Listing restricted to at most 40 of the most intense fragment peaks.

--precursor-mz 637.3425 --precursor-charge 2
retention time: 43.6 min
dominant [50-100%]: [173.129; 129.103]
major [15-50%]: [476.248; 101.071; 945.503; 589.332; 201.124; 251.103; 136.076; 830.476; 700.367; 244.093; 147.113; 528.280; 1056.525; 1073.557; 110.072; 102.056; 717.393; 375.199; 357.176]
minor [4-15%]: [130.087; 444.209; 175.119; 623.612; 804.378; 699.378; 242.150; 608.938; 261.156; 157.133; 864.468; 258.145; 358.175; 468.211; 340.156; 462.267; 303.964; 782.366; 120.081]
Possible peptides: {"SLQDLQLTNNK": "99%"}
Molecular formula: C53H92N16O20
Calculated mass: 1272.6674 Da
Intensity explained: 76%
Bonds covered: 9 of 10
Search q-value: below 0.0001
Observed mass: 1272.670 Da
Annotation:
mz,ion
173.13,a2
129.10,y1-H2O
476.25,y4
101.07,immonium Q
945.50,y8
589.33,y5
201.12,b2
830.48,y7
700.37,y6-NH3
244.09,int QD
147.11,y1
528.28,y9-H2O^2+
1056.53,y9-NH3
1073.56,y9
717.39,y6
375.20,y3
357.18,int LQD
130.09,y1-NH3
444.21,b4
699.38,y6-H2O
242.15,int LQ
261.16,y2
358.18,y3-NH3

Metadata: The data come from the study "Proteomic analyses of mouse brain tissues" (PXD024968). The sample was sourced from Mus musculus. The sample was digested using trypsin. Recorded with HCD fragmentation (instrument: Q Exactive HF).